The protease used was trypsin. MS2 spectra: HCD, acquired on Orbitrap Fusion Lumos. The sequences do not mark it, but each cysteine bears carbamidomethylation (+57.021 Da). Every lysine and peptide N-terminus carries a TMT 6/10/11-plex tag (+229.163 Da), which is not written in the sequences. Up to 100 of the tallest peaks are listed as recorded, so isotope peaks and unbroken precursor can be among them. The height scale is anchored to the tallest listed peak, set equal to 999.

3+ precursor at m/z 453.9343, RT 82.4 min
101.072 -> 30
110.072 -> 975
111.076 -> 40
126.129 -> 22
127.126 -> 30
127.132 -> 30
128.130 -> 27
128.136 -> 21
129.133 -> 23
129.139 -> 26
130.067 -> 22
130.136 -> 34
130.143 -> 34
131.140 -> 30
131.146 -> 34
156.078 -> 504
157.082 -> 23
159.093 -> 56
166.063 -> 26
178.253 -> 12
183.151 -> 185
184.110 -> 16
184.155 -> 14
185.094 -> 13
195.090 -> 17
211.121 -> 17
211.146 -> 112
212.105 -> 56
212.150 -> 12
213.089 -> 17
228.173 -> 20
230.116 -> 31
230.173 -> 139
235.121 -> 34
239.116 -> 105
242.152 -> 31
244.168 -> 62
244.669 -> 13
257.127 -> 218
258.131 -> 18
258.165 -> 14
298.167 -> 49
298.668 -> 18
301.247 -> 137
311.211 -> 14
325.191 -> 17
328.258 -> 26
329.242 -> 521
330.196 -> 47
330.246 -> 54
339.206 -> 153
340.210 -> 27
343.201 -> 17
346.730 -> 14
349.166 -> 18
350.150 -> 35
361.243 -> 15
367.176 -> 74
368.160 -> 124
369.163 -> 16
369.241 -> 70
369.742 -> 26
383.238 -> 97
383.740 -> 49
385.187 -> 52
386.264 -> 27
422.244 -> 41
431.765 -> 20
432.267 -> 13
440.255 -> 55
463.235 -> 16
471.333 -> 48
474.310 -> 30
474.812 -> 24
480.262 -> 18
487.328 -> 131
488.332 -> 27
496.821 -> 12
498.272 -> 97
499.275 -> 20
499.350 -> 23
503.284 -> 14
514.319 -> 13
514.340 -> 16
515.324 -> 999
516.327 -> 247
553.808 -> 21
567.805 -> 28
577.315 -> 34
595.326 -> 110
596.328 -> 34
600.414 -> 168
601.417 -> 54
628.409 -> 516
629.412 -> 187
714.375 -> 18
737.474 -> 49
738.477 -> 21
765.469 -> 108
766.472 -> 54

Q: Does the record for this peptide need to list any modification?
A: The answer is no.

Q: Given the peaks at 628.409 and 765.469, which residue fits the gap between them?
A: Peak-to-peak difference 137.060; matches histidine (H), residue mass 137.059.

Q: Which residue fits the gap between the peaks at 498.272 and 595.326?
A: Between the peaks lies a gap of 97.054, matching proline (P), for which the residue mass is 97.053.

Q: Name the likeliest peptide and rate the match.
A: VWIHPLQTH 0.99

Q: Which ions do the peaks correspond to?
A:
101.07: immonium Q
110.07: immonium H
111.08: immonium H isotope
126.13: tag reporter
127.13: tag reporter
127.13: tag reporter
128.13: tag reporter
128.14: tag reporter
129.13: tag reporter
129.14: tag reporter
130.14: tag reporter
130.14: tag reporter
131.14: tag reporter
131.15: tag reporter
156.08: y1
157.08: y1 isotope
159.09: immonium W
183.15: int(PL-CO)
184.16: int(PL-CO) isotope
211.15: int(PL)
212.11: int(QT-H2O)
212.15: int(PL) isotope
230.12: int(QT)
230.17: intact tag
235.12: int(HP)
239.12: y2-H2O
242.15: int(LQ)
257.13: y2
258.13: y2 isotope
298.17: y5(2+)
298.67: y5(2+) isotope
301.25: a1
325.19: int(LQT-H2O)
329.24: b1
330.25: b1 isotope
339.21: int(PLQ)
340.21: int(PLQ) isotope
343.20: int(LQT)
367.18: y3-H2O
368.16: y3-NH3
369.16: y3-NH3 isotope
383.24: b4(2+)
383.74: b4(2+) isotope
385.19: y3
431.77: b5(2+)
432.27: b5(2+) isotope
440.26: int(PLQT)
480.26: y4-H2O
487.33: a2
488.33: a2 isotope
498.27: y4
499.28: y4 isotope
515.32: b2
516.33: b2 isotope
577.32: y5-H2O
595.33: y5
596.33: y5 isotope
600.41: a3
601.42: a3 isotope
628.41: b3
629.41: b3 isotope
714.38: y6-H2O
737.47: a4
738.48: a4 isotope
765.47: b4
766.47: b4 isotope

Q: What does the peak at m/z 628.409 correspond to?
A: m/z 628.409 is identified as b3, representing the first 3 residues (VWI), charge 1+.

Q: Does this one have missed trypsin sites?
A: There are none.